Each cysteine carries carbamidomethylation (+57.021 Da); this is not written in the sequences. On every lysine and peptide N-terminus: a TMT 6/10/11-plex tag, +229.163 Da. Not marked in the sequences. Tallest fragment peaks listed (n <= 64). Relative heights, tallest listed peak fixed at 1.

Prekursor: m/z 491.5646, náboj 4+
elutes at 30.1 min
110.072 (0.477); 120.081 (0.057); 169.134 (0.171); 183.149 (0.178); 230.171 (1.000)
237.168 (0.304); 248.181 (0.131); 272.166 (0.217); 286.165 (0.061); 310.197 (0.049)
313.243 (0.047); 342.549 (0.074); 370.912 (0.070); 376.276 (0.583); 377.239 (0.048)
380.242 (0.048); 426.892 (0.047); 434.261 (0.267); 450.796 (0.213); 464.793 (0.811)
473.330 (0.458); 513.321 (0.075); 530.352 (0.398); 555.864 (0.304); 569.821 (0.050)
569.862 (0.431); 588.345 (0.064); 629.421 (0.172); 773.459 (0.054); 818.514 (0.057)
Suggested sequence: FGHKPLPVVGPK
Confidence in the match: 0.99
Precursor error: -4.8 ppm
Bond coverage: 10 of 11
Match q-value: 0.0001
Residues the ladder does not order: P7-V8
Identified fragments:
376.276  y1
473.330  y2
237.168  y2^2
530.352  y3
629.421  y4
377.239  b1
434.261  b2
286.165  b3^2
464.793  b4^2
310.197  b4^3
513.321  b5^2
342.549  b5^3
569.862  b6^2
380.242  b6^3
110.072  imm. H
120.081  imm. F
230.171  intact tag

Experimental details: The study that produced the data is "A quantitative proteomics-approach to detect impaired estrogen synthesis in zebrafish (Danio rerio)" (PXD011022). This sample is of Danio rerio origin. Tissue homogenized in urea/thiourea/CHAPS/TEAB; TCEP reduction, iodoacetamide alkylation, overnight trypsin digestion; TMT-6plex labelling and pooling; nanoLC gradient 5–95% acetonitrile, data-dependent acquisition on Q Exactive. Experimental condition: material: liver; time: 21 days exposure. The digestion used trypsin. Analysis was carried out on Q Exactive.